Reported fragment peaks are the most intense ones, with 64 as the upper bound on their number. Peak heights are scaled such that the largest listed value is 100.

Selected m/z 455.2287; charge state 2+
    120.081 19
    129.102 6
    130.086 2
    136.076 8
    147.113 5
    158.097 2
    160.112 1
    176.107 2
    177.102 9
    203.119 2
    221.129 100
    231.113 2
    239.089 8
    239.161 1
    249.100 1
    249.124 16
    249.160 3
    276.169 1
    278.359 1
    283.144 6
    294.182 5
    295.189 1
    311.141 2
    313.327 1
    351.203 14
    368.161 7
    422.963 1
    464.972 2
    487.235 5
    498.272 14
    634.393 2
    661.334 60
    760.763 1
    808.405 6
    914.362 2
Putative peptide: TFYFGFK [99%]
PTMs: none
Elemental formula: C48H60N8O10
Mass error: -0.4 ppm
Residues the ladder does not order: none
Matched peaks: a(2) 221.129, y(5) 661.334, imm. F 120.081, b(2) 249.124, y(4) 498.272, y(3) 351.203, imm. Y 136.076, YFG internal 368.161, y(1)-H2O 129.102, FY-CO internal 283.144, y(6) 808.405, y(2) 294.182, y(1) 147.113, FY internal 311.141, y(1)-NH3 130.086, b(2)-H2O 231.113, y(2)-H2O 276.169

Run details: The specimen is from Homo sapiens. The spectra were recorded with HCD fragmentation.